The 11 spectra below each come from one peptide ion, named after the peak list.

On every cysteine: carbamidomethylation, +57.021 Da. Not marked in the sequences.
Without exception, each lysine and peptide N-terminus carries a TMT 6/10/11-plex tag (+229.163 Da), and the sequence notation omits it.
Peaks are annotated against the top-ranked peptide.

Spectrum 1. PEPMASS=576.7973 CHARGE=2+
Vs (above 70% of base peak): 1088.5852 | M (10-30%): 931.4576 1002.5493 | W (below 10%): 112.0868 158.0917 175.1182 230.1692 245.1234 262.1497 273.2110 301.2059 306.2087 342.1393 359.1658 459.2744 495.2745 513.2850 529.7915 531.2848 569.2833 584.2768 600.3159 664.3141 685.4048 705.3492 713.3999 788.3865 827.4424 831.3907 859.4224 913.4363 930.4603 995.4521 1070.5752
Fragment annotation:
mz,ion
175.1182,y1
262.1497,y2
705.3492,y6
301.2059,b1
664.3141,b4
158.0917,y1-NH3
245.1234,y2-NH3
359.1658,y3-NH3
788.3865,y7-CH4SO
513.2850,b3-CH4SO
600.3159,b4-CH4SO
713.3999,b5-CH4SO
827.4424,b6-CH4SO
273.2110,a1
112.0868,immonium R-NH3
230.1692,intact tag
Peptide: AM(+15.99)ESINSR (prob. 0.90)
Modified residues: oxidation on M2; Backbone bonds with an ion: 5 of 7; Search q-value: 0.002; Neutral mass: 1151.580 Da

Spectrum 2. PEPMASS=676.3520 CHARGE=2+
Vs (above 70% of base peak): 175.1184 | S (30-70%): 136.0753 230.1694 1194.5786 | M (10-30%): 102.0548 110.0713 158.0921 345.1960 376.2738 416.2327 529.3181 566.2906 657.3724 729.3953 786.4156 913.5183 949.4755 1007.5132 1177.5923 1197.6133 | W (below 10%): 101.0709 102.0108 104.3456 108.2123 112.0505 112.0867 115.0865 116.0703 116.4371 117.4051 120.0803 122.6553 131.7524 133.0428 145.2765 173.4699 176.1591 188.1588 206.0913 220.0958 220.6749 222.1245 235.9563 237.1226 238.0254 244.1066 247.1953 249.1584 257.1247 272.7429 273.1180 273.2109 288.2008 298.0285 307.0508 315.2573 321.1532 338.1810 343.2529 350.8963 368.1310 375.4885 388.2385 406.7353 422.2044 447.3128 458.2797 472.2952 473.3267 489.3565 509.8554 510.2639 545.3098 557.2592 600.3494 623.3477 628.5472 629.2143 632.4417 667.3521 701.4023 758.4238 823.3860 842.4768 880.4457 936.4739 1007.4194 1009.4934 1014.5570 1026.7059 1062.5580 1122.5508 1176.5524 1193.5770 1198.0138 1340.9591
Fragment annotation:
mz,ion
175.1184,y1
566.2906,y4
823.3860,y6
936.4739,y7
1007.5132,y8
345.1960,b1
416.2327,b2
529.3181,b3
657.3724,b4
786.4156,b5
949.4755,b6
1062.5580,b7
1177.5923,b8
158.0921,y1-NH3
273.1180,y2-NH3
388.2385,a2
758.4238,a5
667.3521,parent-H2O++
101.0709,immonium Q
102.0548,immonium E
112.0867,immonium R-NH3
136.0753,immonium Y
230.1694,intact tag
Peptide: DALQEYIDR (prob. 0.90)
Modified residues: only the fixed ones; Backbone bonds with an ion: 8 of 8; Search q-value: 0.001; Neutral mass: 1350.689 Da

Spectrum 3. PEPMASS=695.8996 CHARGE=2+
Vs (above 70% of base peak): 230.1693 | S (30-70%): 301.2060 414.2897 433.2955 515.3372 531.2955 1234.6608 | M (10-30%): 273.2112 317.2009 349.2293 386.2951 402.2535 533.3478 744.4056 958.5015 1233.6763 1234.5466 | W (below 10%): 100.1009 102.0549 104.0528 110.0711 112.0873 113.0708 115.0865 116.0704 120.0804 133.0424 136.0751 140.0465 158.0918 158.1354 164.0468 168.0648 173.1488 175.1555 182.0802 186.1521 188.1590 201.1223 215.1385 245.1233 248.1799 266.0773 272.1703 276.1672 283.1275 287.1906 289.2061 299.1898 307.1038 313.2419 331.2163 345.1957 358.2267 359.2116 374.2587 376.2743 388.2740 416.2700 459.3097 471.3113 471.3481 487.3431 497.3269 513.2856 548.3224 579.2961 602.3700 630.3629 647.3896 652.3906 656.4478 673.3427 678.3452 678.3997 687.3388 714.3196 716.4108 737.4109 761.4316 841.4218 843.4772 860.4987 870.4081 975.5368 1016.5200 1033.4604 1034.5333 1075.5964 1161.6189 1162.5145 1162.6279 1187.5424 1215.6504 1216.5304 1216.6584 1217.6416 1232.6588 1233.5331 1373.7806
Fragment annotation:
mz,ion
376.2743,y1
433.2955,y2
548.3224,y3
647.3896,y4
761.4316,y5
860.4987,y6
317.2009,b1
416.2700,b2
531.2955,b3
630.3629,b4
744.4056,b5
843.4772,b6
958.5015,b7
513.2856,b3-H2O
289.2061,a1
388.2740,a2
602.3700,a4
716.4108,a5
230.1693,intact tag
Peptide: SVDVNVDGK (prob. 0.99)
Modified residues: only the fixed ones; Backbone bonds with an ion: 8 of 8; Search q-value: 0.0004; Neutral mass: 1389.785 Da

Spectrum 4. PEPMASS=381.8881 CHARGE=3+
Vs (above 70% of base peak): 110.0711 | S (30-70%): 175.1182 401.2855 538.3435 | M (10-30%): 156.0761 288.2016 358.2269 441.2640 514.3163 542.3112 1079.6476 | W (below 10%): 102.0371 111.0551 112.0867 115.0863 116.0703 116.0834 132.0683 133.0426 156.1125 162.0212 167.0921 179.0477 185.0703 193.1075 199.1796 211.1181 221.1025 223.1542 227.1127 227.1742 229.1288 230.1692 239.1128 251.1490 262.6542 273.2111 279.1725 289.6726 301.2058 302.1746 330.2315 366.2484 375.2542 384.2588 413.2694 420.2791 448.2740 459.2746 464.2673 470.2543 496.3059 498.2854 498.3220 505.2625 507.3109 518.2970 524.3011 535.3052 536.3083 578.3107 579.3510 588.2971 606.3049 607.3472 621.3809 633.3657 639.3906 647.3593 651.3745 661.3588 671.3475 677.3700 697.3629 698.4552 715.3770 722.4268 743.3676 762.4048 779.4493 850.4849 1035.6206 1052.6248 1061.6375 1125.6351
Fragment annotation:
mz,ion
175.1182,y1
288.2016,y2
401.2855,y3
538.3435,y4
639.3906,y5
301.2058,b1
358.2269,b2
505.2625,b3
606.3049,b4
743.3676,b5
384.2588,y3-NH3
621.3809,y5-H2O
722.4268,y6-CH4SO
779.4493,y7-CH4SO
441.2640,b3-CH4SO
542.3112,b4-CH4SO
588.2971,b4-H2O
273.2111,a1
330.2315,a2
578.3107,a4
715.3770,a5
199.1796,int(IL-CO)
211.1181,int(TH-CO)
221.1025,int(TH-H2O)
223.1542,int(HI-CO)
227.1742,int(IL)
239.1128,int(TH)
251.1490,int(HI)
110.0711,immonium H
112.0867,immonium R-NH3
230.1692,intact tag
Peptide: AGM(+15.99)THILR (prob. 0.99)
Modified residues: oxidation on M3; Backbone bonds with an ion: 7 of 7; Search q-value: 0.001; Neutral mass: 1142.642 Da

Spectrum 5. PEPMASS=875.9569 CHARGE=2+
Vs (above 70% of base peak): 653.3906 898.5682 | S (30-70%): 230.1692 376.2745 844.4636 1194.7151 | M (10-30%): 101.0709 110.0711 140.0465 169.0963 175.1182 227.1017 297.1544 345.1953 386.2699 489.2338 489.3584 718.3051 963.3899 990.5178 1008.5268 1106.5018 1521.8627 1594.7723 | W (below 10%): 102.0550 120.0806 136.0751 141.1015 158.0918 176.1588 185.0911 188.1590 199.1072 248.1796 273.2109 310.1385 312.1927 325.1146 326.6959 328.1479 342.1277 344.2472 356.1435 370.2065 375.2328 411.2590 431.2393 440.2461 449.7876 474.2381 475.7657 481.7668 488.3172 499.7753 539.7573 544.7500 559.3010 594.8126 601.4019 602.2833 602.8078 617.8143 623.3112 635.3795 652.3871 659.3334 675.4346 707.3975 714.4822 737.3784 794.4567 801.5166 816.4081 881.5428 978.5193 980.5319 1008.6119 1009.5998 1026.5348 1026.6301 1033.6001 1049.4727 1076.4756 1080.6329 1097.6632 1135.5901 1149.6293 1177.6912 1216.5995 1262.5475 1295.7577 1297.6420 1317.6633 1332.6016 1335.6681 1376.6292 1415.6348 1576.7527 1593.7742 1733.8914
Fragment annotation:
mz,ion
376.2745,y1
489.3584,y2
675.4346,y3
1033.6001,y6
345.1953,b1
474.2381,b2
718.3051,b4
963.3899,b6
1076.4756,b7
1262.5475,b8
102.0550,immonium E
230.1692,intact tag
Peptide: DEEDMNIWIK (prob. 0.90)
Modified residues: only the fixed ones; Backbone bonds with an ion: 7 of 9; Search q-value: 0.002; Neutral mass: 1749.899 Da

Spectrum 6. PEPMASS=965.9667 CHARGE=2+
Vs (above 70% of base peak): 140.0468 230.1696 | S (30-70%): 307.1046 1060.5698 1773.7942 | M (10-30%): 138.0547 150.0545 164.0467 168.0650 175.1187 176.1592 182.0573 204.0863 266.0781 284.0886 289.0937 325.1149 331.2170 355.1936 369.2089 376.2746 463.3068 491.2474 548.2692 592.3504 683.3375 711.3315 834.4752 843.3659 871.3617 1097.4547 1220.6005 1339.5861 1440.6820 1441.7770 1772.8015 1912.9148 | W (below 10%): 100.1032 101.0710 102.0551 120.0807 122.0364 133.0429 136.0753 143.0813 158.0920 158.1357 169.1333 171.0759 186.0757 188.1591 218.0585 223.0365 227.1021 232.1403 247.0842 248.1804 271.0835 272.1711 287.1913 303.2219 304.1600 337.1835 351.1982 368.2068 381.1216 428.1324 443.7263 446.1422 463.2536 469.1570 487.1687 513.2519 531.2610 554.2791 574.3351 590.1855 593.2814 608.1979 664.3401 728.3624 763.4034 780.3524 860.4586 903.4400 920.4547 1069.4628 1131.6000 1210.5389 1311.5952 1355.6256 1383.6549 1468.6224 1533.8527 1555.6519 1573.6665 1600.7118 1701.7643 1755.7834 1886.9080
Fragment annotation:
mz,ion
376.2746,y1
463.3068,y2
592.3504,y3
834.4752,y5
1060.5698,y7
1220.6005,y8
1383.6549,y9
1440.6820,y10
1600.7118,y11
331.2170,b1
491.2474,b2
548.2692,b3
711.3315,b4
871.3617,b5
1097.4547,b7
1210.5389,b8
1339.5861,b9
1468.6224,b10
1555.6519,b11
574.3351,y3-H2O
303.2219,a1
463.2536,a2
683.3375,a4
843.3659,a5
1069.4628,a7
1311.5952,a9
381.1216,int(CGY)
102.0551,immonium E
133.0429,immonium C(cam)
136.0753,immonium Y
230.1696,intact tag
Peptide: TCGYCPELEESK (prob. 0.99)
Modified residues: only the fixed ones; Backbone bonds with an ion: 10 of 11; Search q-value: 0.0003; Neutral mass: 1929.919 Da

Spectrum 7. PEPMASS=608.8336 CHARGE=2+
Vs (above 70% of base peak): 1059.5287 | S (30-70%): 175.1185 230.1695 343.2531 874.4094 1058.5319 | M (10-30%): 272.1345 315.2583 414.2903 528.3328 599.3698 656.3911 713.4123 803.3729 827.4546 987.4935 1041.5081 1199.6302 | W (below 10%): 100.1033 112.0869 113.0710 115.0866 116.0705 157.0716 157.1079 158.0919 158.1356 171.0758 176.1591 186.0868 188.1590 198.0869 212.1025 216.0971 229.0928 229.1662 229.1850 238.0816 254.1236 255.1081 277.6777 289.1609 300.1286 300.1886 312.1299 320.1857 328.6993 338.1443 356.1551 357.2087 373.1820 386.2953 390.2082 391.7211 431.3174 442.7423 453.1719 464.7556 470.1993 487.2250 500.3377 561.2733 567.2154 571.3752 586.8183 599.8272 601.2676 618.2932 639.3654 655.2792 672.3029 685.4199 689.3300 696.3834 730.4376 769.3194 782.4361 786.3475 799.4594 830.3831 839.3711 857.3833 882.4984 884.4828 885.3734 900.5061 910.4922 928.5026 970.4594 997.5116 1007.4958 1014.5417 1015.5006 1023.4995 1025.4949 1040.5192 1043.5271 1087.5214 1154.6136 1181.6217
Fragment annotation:
mz,ion
175.1185,y1
289.1609,y2
390.2082,y3
561.2733,y5
618.2932,y6
689.3300,y7
803.3729,y8
874.4094,y9
343.2531,b1
414.2903,b2
528.3328,b3
599.3698,b4
656.3911,b5
713.4123,b6
827.4546,b7
928.5026,b8
157.1079,y1-H2O
158.0919,y1-NH3
272.1345,y2-NH3
373.1820,y3-NH3
487.2250,y4-NH3
601.2676,y6-NH3
672.3029,y7-NH3
786.3475,y8-NH3
857.3833,y9-NH3
639.3654,b5-NH3
696.3834,b6-NH3
910.4922,b8-H2O
315.2583,a1
386.2953,a2
500.3377,a3
571.3752,a4
685.4199,a6
799.4594,a7
900.5061,a8
599.8272,parent-H2O++
186.0868,int(AN)
198.0869,int(NT-H2O)
216.0971,int(NT)
229.0928,int(GGN)
300.1286,int(NAGG)
112.0869,immonium R-NH3
230.1695,intact tag
Peptide: LANAGGNTNR (prob. 0.99)
Modified residues: only the fixed ones; Backbone bonds with an ion: 9 of 9; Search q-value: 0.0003; Neutral mass: 1215.653 Da

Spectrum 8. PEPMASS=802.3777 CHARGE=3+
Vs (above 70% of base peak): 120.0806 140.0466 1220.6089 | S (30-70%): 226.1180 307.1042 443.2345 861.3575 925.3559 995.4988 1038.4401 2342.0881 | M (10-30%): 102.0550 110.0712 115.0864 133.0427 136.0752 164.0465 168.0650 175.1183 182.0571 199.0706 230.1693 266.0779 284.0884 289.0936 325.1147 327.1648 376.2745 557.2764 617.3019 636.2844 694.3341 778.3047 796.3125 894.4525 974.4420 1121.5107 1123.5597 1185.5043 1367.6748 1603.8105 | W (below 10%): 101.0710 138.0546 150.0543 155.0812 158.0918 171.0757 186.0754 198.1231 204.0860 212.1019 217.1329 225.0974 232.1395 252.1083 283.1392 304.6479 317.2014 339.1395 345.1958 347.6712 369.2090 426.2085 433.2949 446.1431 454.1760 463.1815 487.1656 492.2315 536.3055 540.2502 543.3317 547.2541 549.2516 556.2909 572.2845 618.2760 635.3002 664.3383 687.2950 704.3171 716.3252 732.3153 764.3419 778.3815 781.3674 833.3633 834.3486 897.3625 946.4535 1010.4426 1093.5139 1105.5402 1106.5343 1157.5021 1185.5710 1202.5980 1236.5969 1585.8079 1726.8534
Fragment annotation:
mz,ion
175.1183,y1
232.1395,y2
443.2345,y4
557.2764,y5
694.3341,y6
347.6712,y6++
781.3674,y7
894.4525,y8
995.4988,y9
1123.5597,y10
1220.6089,y11
1367.6748,y12
345.1958,b1
492.2315,b2
549.2516,b3
636.2844,b4
796.3125,b5
925.3559,b6
1038.4401,b7
1185.5043,b8
158.0918,y1-NH3
426.2085,y4-NH3
540.2502,y5-NH3
764.3419,y7-NH3
1105.5402,y10-H2O
1106.5343,y10-NH3
1202.5980,y11-H2O
572.2845,b4-CH4SO
618.2760,b4-H2O
732.3153,b5-CH4SO
778.3047,b5-H2O
861.3575,b6-CH4SO
974.4420,b7-CH4SO
1121.5107,b8-CH4SO
317.2014,a1
897.3625,a6
1010.4426,a7
198.1231,int(PQ-CO)
212.1019,int(NP)
225.0974,int(SH)
226.1180,int(PQ)
252.1083,int(HN)
327.1648,int(PQT)
339.1395,int(SHN)
664.3383,int(PQTISH)
101.0710,immonium Q
102.0550,immonium E
110.0712,immonium H
120.0806,immonium F
133.0427,immonium C(cam)
230.1693,intact tag
Peptide: DM(+15.99)GSCEIFPQTISHNPNGR (prob. 0.99)
Modified residues: oxidation on M2; Backbone bonds with an ion: 17 of 18; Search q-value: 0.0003; Neutral mass: 2404.111 Da

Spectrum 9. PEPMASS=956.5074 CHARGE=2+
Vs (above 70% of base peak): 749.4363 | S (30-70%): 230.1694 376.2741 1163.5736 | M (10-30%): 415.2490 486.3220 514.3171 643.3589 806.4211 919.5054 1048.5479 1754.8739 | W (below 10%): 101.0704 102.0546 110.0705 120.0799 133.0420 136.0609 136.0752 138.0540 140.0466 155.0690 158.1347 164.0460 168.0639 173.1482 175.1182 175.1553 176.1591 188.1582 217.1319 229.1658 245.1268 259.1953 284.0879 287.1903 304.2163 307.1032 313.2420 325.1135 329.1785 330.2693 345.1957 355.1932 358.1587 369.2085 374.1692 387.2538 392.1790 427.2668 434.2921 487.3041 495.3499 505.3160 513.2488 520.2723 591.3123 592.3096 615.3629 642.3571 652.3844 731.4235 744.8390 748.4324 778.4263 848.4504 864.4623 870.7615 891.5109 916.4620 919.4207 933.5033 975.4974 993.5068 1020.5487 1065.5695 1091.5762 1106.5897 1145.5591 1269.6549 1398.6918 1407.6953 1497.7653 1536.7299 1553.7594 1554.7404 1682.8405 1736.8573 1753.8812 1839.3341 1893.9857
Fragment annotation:
mz,ion
376.2741,y1
505.3160,y2
652.3844,y3
749.4363,y4
864.4623,y5
993.5068,y6
1106.5897,y7
1269.6549,y8
1398.6918,y9
1497.7653,y10
287.1903,b1
415.2490,b2
514.3171,b3
643.3589,b4
806.4211,b5
919.5054,b6
1048.5479,b7
1163.5736,b8
1407.6953,b10
1536.7299,b11
487.3041,y2-H2O
731.4235,y4-H2O
975.4974,y6-H2O
1145.5591,b8-H2O
259.1953,a1
387.2538,a2
486.3220,a3
615.3629,a4
778.4263,a5
891.5109,a6
1020.5487,a7
217.1319,int(PF-CO)
245.1268,int(PF)
358.1587,int(LED)
374.1692,int(PFE)
392.1790,int(VEY)
101.0704,immonium Q
102.0546,immonium E
120.0799,immonium F
136.0752,immonium Y
230.1694,intact tag
Peptide: GQVEYLEDPFEK (prob. 0.99)
Modified residues: only the fixed ones; Backbone bonds with an ion: 11 of 11; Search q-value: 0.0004; Neutral mass: 1911.000 Da

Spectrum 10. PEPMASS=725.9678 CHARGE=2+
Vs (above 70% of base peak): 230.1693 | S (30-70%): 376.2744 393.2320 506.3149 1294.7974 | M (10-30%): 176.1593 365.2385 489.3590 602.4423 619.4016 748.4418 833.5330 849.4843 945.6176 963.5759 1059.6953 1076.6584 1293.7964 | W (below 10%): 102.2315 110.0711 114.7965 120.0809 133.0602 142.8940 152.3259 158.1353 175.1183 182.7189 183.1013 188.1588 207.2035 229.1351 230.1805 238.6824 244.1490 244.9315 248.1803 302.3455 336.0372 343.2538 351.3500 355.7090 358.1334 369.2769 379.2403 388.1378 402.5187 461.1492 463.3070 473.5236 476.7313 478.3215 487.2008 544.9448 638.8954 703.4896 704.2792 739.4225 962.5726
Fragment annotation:
mz,ion
376.2744,y1
489.3590,y2
602.4423,y3
703.4896,y4
945.6176,y6
393.2320,b1
506.3149,b2
619.4016,b3
748.4418,b4
849.4843,b5
962.5726,b6
365.2385,a1
478.3215,a2
230.1693,intact tag
Peptide: YILETLIK (prob. 0.99)
Modified residues: only the fixed ones; Backbone bonds with an ion: 7 of 7; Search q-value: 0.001; Neutral mass: 1449.921 Da

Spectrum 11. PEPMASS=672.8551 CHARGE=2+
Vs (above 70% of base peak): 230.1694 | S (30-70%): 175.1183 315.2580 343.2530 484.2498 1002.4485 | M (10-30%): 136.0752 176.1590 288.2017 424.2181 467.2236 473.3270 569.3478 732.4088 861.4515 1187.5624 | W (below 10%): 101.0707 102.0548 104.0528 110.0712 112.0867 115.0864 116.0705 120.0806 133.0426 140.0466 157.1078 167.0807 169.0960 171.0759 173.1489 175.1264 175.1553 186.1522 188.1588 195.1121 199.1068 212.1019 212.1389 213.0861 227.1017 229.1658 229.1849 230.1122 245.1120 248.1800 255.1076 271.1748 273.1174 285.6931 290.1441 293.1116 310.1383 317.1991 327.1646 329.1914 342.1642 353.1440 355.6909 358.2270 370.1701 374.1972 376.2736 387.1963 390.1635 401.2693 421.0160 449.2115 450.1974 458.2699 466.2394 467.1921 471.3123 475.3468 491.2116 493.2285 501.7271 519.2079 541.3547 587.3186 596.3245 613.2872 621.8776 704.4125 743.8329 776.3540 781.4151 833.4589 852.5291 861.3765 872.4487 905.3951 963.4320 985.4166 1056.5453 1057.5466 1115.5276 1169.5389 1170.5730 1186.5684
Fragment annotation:
mz,ion
175.1183,y1
290.1441,y2
387.1963,y3
484.2498,y4
613.2872,y5
776.3540,y6
905.3951,y7
1002.4485,y8
501.7271,y8++
343.2530,b1
569.3478,b3
732.4088,b4
861.4515,b5
1170.5730,b8
157.1078,y1-H2O
273.1174,y2-NH3
370.1701,y3-NH3
466.2394,y4-H2O
467.2236,y4-NH3
985.4166,y8-NH3
315.2580,a1
541.3547,a3
704.4125,a4
833.4589,a5
195.1121,int(PP)
199.1068,int(PE-CO)
213.0861,int(PD)
227.1017,int(PE)
293.1116,int(EY)
310.1383,int(PPD)
390.1635,int(PEY)
519.2079,int(PEYE)
102.0548,immonium E
112.0867,immonium R-NH3
136.0752,immonium Y
230.1694,intact tag
Peptide: LPEYEPPDR (prob. 0.99)
Modified residues: only the fixed ones; Backbone bonds with an ion: 8 of 8; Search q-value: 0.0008; Neutral mass: 1343.696 Da

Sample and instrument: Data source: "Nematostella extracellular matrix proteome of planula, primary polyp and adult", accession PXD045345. Material from Nematostella vectensis was analysed. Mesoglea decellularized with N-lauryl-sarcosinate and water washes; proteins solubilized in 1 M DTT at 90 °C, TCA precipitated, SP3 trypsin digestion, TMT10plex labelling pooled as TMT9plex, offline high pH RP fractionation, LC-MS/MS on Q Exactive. Digestion of the proteins employed trypsin. Data were collected on Q Exactive.